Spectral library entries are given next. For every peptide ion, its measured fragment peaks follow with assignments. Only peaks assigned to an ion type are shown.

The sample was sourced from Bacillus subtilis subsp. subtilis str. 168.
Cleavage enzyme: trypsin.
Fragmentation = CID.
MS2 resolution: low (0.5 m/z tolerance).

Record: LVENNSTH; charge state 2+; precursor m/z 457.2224
185.11	24	a2+
213.02	24	b2+
344.22	4	y3+
351.20	6	y6++
400.75	7	y7++
447.99	33	precursor-H2O++
572.30	13	y5+
683.38	16	y6-H2O+
701.33	100	y6+
702.31	26	y6+ isotope
800.41	5	y7+
Estimated probability: 98%

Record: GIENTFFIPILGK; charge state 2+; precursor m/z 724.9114
272.21	18	a3+
527.39	100	y5+
528.39	18	y5+ isotope
640.31	43	y6+ or y11++
644.39	16	b6-H2O+
645.41	19	b6-NH3+
662.34	18	b6+
696.50	9	y12++
715.87	40	precursor-H2O++
787.56	68	y7+
788.57	20	y7+ isotope
792.42	13	b7-NH3+
809.48	10	b7+
904.58	18	b8-H2O+
905.51	32	b8-NH3+
906.60	12	b8-NH3+ isotope
922.50	35	b8+
923.61	17	b8+ isotope
934.68	41	y8+
935.62	15	y8+ isotope
1035.78	10	y9+
1132.77	12	b10+ or y10-NH3+
1149.80	12	y10+
1245.81	20	b11+
1246.80	9	b11+ isotope
Estimated probability: 99%